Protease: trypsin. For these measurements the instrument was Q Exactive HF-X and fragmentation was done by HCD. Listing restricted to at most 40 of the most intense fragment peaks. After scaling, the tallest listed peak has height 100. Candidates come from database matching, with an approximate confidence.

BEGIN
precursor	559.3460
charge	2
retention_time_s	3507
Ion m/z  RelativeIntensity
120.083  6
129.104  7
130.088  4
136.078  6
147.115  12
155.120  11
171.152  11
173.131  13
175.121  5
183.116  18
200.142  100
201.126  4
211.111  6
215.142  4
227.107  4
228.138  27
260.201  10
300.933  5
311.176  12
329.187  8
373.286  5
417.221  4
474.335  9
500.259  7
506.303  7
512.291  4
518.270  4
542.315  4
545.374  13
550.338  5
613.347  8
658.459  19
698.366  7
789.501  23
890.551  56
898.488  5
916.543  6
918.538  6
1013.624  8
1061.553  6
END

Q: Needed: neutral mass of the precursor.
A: Computed: 1116.677 Da. Method: (m/z − 1.00728) × 2.

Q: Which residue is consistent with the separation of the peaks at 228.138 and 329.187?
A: The peaks are 101.049 apart, matching threonine (T) with residue mass 101.048.

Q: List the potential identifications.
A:
1. NLTMLATIIK (confidence 0.99)

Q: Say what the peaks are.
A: 129.104 (y1-18), 130.088 (y1-17), 147.115 (y1), 200.142 (a2), 211.111 (b2-17), 215.142 (int LT), 228.138 (b2), 260.201 (y2), 311.176 (b3-18), 329.187 (b3), 373.286 (y3), 417.221 (int TMLA), 474.335 (y4), 545.374 (y5), 550.338 (prec-18^2+), 658.459 (y6), 789.501 (y7), 890.551 (y8)

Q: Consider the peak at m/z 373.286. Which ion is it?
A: m/z 373.286, ion y3, the last 3 residues (IIK), charge 1+.

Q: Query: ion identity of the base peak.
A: At m/z 200.142 the ion is a2, which denotes the first 2 residues (NL), charge 1+, minus CO.